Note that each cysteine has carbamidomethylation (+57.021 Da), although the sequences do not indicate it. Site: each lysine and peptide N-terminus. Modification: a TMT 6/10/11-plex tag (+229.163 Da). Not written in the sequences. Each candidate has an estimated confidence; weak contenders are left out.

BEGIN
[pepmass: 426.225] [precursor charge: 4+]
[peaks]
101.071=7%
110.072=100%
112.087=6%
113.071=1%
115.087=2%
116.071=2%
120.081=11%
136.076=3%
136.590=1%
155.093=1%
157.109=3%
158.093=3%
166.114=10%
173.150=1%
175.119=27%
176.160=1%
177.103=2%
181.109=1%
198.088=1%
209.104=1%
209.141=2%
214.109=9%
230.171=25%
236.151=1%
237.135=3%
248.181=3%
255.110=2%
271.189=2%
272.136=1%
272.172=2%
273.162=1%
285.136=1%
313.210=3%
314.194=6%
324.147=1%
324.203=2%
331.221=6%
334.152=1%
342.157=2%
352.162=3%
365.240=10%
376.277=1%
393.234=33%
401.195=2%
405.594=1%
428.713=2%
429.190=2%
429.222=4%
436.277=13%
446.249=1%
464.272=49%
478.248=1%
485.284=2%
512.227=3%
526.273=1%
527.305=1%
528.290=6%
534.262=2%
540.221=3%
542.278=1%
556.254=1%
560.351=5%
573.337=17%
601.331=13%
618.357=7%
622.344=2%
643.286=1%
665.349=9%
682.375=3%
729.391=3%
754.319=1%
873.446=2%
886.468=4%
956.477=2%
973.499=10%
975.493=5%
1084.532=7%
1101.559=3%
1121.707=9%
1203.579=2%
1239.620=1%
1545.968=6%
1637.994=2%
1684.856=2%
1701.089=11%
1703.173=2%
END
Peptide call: YAHQSGFHVDRR
How sure: very high
Elemental formula: C72[13C]4H113N24[15N]O20
Matched intensity: 80%
Cleavages seen: 11 of 11
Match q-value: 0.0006
Protein's organism: Homo sapiens
Observed mass: 1700.871 Da
Labelled peaks:
ion	m/z
Imm-Q	101.071
Imm-H	110.072
Imm-R-NH3	112.087
Imm-F	120.081
Imm-Y	136.076
y1-H2O	157.109
y1-NH3	158.093
y2++	166.114
y1	175.119
internal-AH-CO	181.109
internal-AH	209.104
internal-HV-CO	209.141
intact tag	230.171
internal-HV	237.135
internal-DR	272.136
y4++	273.162
internal-FH	285.136
y2-H2O	313.210
y2-NH3	314.194
y2	331.221
internal-GFH	342.157
internal-HVD	352.162
a1	365.240
b1	393.234
b6-NH3++	428.713
internal-SGFH	429.190
y3-NH3	429.222
a2	436.277
y3	446.249
b2	464.272
y8-H2O++	478.248
y4-H2O	527.305
y4-NH3	528.290
y9-H2O++	542.278
a3	573.337
b3	601.331
y5-NH3	665.349
y5	682.375
b4	729.391
b6	873.446
y7	886.468
y8-NH3	956.477
y8	973.499
y9-NH3	1084.532
y9	1101.559
b9-NH3	1239.620

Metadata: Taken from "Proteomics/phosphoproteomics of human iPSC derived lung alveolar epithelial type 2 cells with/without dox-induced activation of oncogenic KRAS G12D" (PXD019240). The sample comes from Homo sapiens. Conditions of this sample: strain: iPSC line with NKX2-1 GFP and SFTPC tdTomato reporters; material: iPSC-derived alveolar epithelial type 2 cells; genotype: doxycycline-inducible KRAS G12D in AAVS1; extract: whole proteome; tmt mix: doxycycline vs vehicle. Proteins were subjected to digestion with trypsin. Spectra were acquired on Q Exactive HF-X. Multiply charged fragments may be listed at their singly charged m/z, since the data were charge-deconvoluted.